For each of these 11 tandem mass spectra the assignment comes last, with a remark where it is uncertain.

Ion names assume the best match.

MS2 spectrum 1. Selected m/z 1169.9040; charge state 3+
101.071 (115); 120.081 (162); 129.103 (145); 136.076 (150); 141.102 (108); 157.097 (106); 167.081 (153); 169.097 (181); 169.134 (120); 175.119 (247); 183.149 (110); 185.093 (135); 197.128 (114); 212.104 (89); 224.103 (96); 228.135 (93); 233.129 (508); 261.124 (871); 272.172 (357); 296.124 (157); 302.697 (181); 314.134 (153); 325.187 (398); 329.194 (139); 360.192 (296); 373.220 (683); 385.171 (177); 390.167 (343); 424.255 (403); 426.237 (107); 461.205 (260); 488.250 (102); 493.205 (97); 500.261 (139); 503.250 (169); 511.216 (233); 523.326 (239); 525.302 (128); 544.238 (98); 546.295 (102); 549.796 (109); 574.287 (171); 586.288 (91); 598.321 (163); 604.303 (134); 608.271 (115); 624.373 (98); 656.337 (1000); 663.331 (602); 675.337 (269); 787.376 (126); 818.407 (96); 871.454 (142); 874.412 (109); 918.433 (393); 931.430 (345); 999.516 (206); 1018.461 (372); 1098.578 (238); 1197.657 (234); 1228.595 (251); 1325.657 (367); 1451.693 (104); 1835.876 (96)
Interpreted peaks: 656.337: y(6) | 261.124: internal PY | 373.220: y(3) | 663.331: y(13)++ | 233.129: internal PY-CO | 424.255: internal PVQV | 325.187: internal PVQ | 918.433: y(19)-H3PO4++ | 1018.461: y(10) | 1325.657: y(13) | 272.172: y(2) | 931.430: y(9) | 390.167: internal PYE | 360.192: internal YVP | 675.337: b(6) | 461.205: b(4) | 1228.595: y(12) | 175.119: y(1) | 523.326: internal PVQVV | 1098.578: b(10) | 1197.657: b(11) | 999.516: b(9) | 169.097: b(2) | 385.171: internal PSEA | 574.287: b(5) | 503.250: internal PYEI | 296.124: internal PSE-H2O | 167.081: internal PS-H2O | 314.134: internal PSE | 136.076: imm. Y | 871.454: b(8) | 185.093: internal PS | 604.303: internal PYEIT | 787.376: y(7) | 169.134: internal PV-CO | 101.071: imm. Q | 197.128: internal PV | 874.412: y(8) | 141.102: a(2) | 426.237: internal TPVQ | 157.097: internal PS-CO | 1451.693: y(15)-H3PO4 | 488.250: y(4) | 546.295: a(5) | 1835.876: y(19)-H3PO4 | 228.135: internal VQ
Peptide call: APYEITPVQVVP(+15.99)YVPSEAGS(+79.97)PPLSGSMPADTPR isolated at M+2 (90%)
Species: Neurospora crassa

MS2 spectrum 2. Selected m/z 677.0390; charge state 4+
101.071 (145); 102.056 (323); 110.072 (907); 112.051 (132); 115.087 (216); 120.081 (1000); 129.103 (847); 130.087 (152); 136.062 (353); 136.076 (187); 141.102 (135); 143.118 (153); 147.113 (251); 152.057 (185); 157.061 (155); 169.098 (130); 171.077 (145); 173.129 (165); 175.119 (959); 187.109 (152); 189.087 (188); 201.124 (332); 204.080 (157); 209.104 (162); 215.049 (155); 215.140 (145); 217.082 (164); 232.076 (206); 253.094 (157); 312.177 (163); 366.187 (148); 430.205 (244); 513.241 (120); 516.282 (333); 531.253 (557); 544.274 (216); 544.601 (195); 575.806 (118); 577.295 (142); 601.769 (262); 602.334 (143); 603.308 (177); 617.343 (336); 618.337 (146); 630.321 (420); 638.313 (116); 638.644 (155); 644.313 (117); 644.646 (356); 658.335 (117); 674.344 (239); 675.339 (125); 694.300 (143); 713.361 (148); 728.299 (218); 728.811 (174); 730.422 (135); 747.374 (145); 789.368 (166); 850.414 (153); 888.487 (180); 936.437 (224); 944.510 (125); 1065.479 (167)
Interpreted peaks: 120.081: imm. F | 175.119: y(1) | 110.072: imm. H | 531.253: b(5) | 630.321: b(6) | 102.056: imm. E | 601.769: y(10)++ | 430.205: b(4) | 674.344: y(6) | 936.437: y(8) | 603.308: y(5) | 1065.479: y(9) | 789.368: y(7) | 312.177: y(2) | 713.361: b(7)-H2O | 366.187: b(7)++ | 694.300: b(13)++ | 513.241: b(5)-H2O
Peptide call: ARSDTVTSS(+79.97)EVSSDHEFDASGFHR isolated at M+1 (30%); or ARSDTVTSSEVS(+79.97)SDHEFDASGFHR isolated at M+1 (25%); or ARSDTVTS(+79.97)SEVSSDHEFDASGFHR isolated at M+1 (20%); or ARSDTVTSSEVSS(+79.97)DHEFDASGFHR isolated at M+1 (15%)
Localization is not certain.
Species: Neurospora crassa

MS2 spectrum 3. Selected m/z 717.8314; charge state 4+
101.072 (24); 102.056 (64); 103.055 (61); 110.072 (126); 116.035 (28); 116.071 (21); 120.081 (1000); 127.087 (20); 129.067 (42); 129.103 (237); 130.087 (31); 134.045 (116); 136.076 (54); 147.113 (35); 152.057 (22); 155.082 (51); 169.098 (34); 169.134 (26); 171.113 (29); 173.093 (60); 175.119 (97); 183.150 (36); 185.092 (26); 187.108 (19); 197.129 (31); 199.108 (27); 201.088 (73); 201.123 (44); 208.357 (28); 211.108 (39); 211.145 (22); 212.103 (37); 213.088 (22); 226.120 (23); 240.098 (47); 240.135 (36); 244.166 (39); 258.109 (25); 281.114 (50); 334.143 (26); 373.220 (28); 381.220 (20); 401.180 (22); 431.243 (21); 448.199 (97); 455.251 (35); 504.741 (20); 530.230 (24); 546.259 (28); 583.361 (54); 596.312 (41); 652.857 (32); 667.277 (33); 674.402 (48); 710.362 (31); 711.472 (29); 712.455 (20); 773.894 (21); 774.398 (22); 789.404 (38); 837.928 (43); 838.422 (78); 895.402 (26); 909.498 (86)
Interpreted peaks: 110.072: imm. H | 175.119: y(1) | 838.422: y(16)++ isotope | 102.056: imm. E | 837.928: y(16)++ | 596.312: y(11)++ | 789.404: y(15)++ | 652.857: y(12)++ | 710.362: y(13)++ | 258.109: b(3)-H3PO4 | 504.741: b(10)-H3PO4++
Peptide call: STS(+79.97)PSREHGSSPGTDITTNSSTRPATR isolated at M+1 (30%); or STSPSREHGSS(+79.97)PGTDITTNSSTRPATR isolated at M+1 (20%); or S(+79.97)TSPSREHGSSPGTDITTNSSTRPATR isolated at M+1 (20%); or ST(+79.97)SPSREHGSSPGTDITTNSSTRPATR isolated at M+1 (5%)
Localization is not certain.

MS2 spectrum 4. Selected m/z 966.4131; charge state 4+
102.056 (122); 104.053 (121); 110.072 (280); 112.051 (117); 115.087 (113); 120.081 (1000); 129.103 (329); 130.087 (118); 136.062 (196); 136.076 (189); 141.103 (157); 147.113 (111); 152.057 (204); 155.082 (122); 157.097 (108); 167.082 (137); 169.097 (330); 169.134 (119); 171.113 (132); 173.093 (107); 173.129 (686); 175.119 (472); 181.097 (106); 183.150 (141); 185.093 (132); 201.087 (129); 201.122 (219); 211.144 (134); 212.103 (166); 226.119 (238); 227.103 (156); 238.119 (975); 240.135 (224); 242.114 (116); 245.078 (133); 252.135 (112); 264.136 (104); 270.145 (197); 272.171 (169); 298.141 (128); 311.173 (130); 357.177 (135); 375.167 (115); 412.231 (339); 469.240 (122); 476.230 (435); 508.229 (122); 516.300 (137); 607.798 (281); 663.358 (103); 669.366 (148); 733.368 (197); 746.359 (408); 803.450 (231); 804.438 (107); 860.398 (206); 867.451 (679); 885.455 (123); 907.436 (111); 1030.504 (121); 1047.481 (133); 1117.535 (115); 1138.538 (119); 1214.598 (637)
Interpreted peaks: 120.081: imm. F | 238.119: b(3)-H3PO4 | 1214.598: y(11) | 175.119: y(1) | 746.359: y(6) | 607.798: y(11)++ | 110.072: imm. H | 860.398: y(7) | 270.145: internal PTA | 136.076: imm. Y | 311.173: internal PNV | 469.240: internal PSGLN | 1030.504: y(9) | 104.053: imm. M | 242.114: internal PSG | 375.167: internal PYN | 1117.535: y(10) | 252.135: internal PTA-H2O
Peptide call: S(+79.97)APPTAMSSPNVS(+79.97)PPHSYSPYNFAPSGLNPYSHSR isolated at M+1 (10%); or S(+79.97)APPTAMSSPNVSPPHSYS(+79.97)PYNFAPSGLNPYSHSR isolated at M+1 (10%); or S(+79.97)APPTAMSS(+79.97)PNVSPPHSYSPYNFAPSGLNPYSHSR isolated at M+1 (5%)
Localization is not certain.

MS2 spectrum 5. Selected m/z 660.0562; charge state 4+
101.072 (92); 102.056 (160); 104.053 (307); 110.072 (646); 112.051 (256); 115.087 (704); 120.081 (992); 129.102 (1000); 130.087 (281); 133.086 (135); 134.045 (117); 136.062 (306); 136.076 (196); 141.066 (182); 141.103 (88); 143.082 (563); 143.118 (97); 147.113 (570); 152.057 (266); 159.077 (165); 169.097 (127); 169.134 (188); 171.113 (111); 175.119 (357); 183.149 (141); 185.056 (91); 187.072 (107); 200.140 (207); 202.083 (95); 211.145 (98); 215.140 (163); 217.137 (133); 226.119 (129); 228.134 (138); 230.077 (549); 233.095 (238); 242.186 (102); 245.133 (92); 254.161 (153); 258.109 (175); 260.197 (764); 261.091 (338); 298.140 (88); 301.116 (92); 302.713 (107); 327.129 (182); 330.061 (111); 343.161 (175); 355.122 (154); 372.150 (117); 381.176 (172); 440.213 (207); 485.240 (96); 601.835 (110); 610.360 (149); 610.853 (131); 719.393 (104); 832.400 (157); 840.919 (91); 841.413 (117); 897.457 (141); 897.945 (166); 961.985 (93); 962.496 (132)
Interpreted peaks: 129.102: y(1)-H2O | 260.197: y(2) | 115.087: a(2) | 110.072: imm. H | 147.113: y(1) | 143.082: b(2) | 104.053: imm. M | 130.087: y(1)-NH3 | 343.161: internal DNL | 258.109: b(3) | 102.056: imm. E | 355.122: b(4)-NH3 | 897.457: y(16)-H3PO4++ | 841.413: y(15)-H3PO4++ isotope | 372.150: b(4) | 719.393: y(6) | 242.186: y(2)-H2O | 485.240: b(5) | 961.985: y(17)-H3PO4++ | 301.116: internal ADN | 840.919: y(15)-H3PO4++
Peptide call: AADNLMELNT(+79.97)PRTSGEHSKEDIK isolated at M+1 (50%); or AADNLMELNTPRTS(+79.97)GEHSKEDIK isolated at M+1 (25%); or AADNLMELNTPRT(+79.97)SGEHSKEDIK isolated at M+1 (15%)
Localization is not certain.
Species: Neurospora crassa

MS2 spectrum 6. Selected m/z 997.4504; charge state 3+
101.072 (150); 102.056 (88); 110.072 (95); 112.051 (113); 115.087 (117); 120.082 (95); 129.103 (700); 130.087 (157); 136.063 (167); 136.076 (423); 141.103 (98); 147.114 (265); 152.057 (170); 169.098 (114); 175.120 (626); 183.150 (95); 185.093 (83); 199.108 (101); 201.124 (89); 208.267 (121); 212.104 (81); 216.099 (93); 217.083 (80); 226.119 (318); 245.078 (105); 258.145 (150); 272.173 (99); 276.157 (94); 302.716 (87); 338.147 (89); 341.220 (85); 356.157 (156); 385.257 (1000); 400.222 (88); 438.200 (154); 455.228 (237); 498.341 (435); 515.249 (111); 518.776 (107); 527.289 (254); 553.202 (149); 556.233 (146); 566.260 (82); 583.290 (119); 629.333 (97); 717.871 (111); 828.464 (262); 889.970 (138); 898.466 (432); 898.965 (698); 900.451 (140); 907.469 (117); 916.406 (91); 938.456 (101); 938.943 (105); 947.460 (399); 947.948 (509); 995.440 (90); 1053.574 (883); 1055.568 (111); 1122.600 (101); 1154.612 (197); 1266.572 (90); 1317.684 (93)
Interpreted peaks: 385.257: y(3) | 1053.574: y(9) | 175.120: y(1) | 498.341: y(4) | 136.076: imm. Y | 947.460: y(17)++ | 226.119: internal PQ | 828.464: y(7) | 527.289: y(9)++ | 455.228: b(5)-H3PO4 | 1154.612: y(10) | 356.157: b(4)-H3PO4 | 101.072: imm. Q | 553.202: b(5) | 583.290: b(6)-H3PO4 | 518.776: y(9)-NH3++ | 245.078: internal DE | 938.943: y(17)-NH3++ | 199.108: internal TP | 938.456: y(17)-H2O++ | 1317.684: y(11) | 216.099: internal TN | 201.124: internal SL | 400.222: internal SLQA | 102.056: imm. E | 217.083: internal ES
Peptide call: S(+79.97)ATNVQSSLQASDESSYTPQSQDIPLR isolated at M+1 (50%); or SAT(+79.97)NVQSSLQASDESSYTPQSQDIPLR isolated at M+1 (35%)
Localization is not certain.
Species: Neurospora crassa

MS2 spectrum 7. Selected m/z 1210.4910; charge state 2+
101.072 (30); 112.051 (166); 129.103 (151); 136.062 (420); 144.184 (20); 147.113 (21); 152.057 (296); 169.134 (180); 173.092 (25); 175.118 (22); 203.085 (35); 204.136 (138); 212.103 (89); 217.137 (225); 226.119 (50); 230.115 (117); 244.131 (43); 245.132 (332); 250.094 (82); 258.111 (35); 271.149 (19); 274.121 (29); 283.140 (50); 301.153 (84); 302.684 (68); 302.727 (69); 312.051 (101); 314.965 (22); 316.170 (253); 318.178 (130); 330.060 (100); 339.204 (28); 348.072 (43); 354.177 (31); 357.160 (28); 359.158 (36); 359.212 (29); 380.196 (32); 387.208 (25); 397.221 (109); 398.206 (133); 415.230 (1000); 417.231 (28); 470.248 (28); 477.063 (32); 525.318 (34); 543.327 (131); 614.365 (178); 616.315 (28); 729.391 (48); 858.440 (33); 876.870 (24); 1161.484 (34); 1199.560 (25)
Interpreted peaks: 415.230: y(4) | 245.132: b(2) | 316.170: b(3) | 217.137: a(2) | 614.365: y(6) | 129.103: y(1)-H2O | 204.136: y(2) | 398.206: y(4)-NH3 | 543.327: y(5) | 318.178: y(3) | 230.115: internal TQ | 397.221: y(4)-H2O | 212.103: internal PN | 301.153: y(3)-NH3 | 226.119: internal AAT-H2O | 729.391: y(7) | 244.131: internal AAT | 359.158: internal TQE | 258.111: internal QE | 203.085: internal MA | 858.440: y(8) | 101.072: imm. Q | 359.212: a(4) | 274.121: internal MAA | 470.248: b(5)-H2O | 616.315: b(6) | 1199.560: y(11)-CH4SO | 173.092: internal AT | 387.208: b(4) | 147.113: y(1)
Peptide call: LMAATQEES(+79.97)DEEM(+15.99)EDAKPNGK isolated at M+1 (95%)
Species: Neurospora crassa

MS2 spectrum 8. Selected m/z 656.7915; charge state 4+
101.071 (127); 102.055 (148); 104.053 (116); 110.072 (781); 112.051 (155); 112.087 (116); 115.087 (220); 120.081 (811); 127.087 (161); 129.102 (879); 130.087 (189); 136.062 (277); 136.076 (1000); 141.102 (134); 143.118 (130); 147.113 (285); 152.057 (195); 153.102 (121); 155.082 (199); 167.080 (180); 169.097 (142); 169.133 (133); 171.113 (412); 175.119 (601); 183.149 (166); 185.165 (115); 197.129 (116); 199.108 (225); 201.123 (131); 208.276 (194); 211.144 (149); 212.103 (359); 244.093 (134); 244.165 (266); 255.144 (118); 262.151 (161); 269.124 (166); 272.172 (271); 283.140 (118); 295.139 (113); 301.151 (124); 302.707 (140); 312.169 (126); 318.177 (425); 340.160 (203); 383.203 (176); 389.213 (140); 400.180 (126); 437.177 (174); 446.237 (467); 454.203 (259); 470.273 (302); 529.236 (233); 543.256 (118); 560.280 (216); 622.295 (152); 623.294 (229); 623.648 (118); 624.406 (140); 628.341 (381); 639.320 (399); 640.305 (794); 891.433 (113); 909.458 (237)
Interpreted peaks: 136.076: imm. Y | 110.072: imm. H | 175.119: y(1) | 171.113: a(2) | 628.341: y(6) | 470.273: y(4) | 272.172: y(2) | 909.458: y(9) | 199.108: b(2) | 383.203: y(7)++ | 269.124: internal PNG | 255.144: y(2)-NH3 | 104.053: imm. M | 112.087: imm. R-NH3 | 295.139: b(3)-H2O
Peptide call: TPNGDTRPMS(+79.97)PMSYVSGHGTPTPR isolated at M+1 (45%); or TPNGDTRPMSPMSY(+79.97)VSGHGTPTPR isolated at M+1 (20%); or TPNGDTRPMSPMS(+79.97)YVSGHGTPTPR isolated at M+1 (15%)
Localization is not certain.

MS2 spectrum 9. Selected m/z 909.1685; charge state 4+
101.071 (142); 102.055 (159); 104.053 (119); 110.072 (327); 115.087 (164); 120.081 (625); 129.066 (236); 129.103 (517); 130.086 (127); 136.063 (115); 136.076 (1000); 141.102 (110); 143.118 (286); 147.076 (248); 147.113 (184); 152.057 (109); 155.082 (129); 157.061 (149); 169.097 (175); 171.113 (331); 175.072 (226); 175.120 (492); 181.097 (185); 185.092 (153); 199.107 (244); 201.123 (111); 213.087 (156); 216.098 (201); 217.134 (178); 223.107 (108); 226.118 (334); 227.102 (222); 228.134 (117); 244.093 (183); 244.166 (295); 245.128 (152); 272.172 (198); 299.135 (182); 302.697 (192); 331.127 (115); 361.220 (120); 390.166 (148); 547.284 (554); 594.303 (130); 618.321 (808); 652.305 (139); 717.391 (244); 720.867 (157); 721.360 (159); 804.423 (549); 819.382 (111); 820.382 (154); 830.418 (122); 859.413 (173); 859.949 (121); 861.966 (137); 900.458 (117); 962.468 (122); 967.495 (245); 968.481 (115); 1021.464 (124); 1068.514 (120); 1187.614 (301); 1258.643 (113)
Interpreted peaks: 136.076: imm. Y | 618.321: y(6) | 547.284: y(5) | 804.423: y(8) | 175.120: y(1) | 110.072: imm. H | 147.076: a(2) | 967.495: y(9) | 717.391: y(7) | 175.072: b(2) | 244.093: b(3)-H2O | 102.055: imm. E | 157.061: b(2)-H2O | 361.220: y(3) | 104.053: imm. M | 228.134: internal VAG | 331.127: b(4)-H2O
Peptide call: SSSSPDVVHGGS(+79.97)PVGPIHEDNIMSPTYSVAGESVR isolated at M+2 (45%); or SSSSPDVVHGGSPVGPIHEDNIMS(+79.97)PTYSVAGESVR isolated at M+2 (15%); or SSSS(+79.97)PDVVHGGSPVGPIHEDNIMSPTYSVAGESVR isolated at M+2 (10%); or SSS(+79.97)SPDVVHGGSPVGPIHEDNIMSPTYSVAGESVR isolated at M+2 (5%)
Localization is not certain.

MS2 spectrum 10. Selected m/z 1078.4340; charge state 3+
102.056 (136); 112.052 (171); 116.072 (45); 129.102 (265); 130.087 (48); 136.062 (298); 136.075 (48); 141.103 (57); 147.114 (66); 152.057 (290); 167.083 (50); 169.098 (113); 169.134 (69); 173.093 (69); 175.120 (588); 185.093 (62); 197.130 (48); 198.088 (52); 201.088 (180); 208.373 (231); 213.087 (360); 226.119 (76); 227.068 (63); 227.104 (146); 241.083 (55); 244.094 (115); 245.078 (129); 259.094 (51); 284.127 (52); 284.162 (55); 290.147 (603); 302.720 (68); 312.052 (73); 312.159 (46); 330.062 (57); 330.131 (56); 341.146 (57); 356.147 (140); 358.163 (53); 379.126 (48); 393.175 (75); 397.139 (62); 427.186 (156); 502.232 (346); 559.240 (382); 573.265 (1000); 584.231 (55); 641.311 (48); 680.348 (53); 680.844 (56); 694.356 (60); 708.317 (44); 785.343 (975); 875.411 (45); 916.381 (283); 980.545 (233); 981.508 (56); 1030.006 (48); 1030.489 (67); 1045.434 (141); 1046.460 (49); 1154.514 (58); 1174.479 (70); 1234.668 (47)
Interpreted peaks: 573.265: y(5) | 785.343: y(7) | 290.147: y(2) | 175.120: y(1) | 213.087: internal PD | 502.232: y(4) | 916.381: y(8) | 1045.434: y(9) | 102.056: a(1) | 245.078: b(2) | 244.094: internal NE | 169.098: internal AP | 393.175: y(7)++ | 1174.479: y(10) | 173.093: internal TA | 227.068: b(2)-H2O | 185.093: internal PD-CO | 141.103: internal AP-CO | 241.083: internal EE-H2O | 284.127: internal PDA | 259.094: internal EE | 312.159: internal PDV
Peptide call: EDS(+79.97)TATGSKETTPDVGSANEEEMPDAPDDR isolated at M+2 (30%); or EDST(+79.97)ATGSKETTPDVGSANEEEMPDAPDDR isolated at M+2 (20%); or EDSTAT(+79.97)GSKETTPDVGSANEEEMPDAPDDR isolated at M+2 (15%); or EDSTATGSKETT(+79.97)PDVGSANEEEMPDAPDDR isolated at M+2 (10%)
Localization is not certain.

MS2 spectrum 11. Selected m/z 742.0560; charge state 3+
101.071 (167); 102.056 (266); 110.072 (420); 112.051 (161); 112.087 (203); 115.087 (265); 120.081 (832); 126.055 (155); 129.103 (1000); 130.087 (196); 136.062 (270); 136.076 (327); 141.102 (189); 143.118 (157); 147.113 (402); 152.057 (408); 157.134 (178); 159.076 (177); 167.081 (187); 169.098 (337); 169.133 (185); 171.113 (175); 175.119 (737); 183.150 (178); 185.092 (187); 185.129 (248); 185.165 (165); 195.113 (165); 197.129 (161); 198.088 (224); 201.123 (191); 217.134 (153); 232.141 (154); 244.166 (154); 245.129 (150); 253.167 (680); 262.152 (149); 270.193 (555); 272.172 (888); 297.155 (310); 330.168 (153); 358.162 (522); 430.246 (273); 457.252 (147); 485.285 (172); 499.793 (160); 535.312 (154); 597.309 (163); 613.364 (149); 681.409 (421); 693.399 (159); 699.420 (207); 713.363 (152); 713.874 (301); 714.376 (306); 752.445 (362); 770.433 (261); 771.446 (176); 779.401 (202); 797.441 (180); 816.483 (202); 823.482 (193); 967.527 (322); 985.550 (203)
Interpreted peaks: 272.172: y(2) | 175.119: y(1) | 253.167: b(2)-NH3 | 270.193: b(2) | 681.409: y(7)-H3PO4 | 752.445: y(8)-H3PO4 | 967.527: y(11)-H3PO4 | 714.376: b(16)-NH3++ | 112.087: imm. R-NH3 | 779.401: y(17)-H2O++ | 816.483: b(8) | 823.482: y(9)-H3PO4 | 499.793: b(10)-H2O++ | 535.312: b(11)-H2O++
Peptide call: LRPPPSPALSAAGSAAGGLLS(+79.97)PR isolated at M+1 (75%)

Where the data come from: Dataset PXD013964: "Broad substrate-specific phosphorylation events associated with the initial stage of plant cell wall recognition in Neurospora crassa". The sample under study is from Neurospora crassa. Proteins were proteolysed with trypsin. Instrument of acquisition: Q Exactive.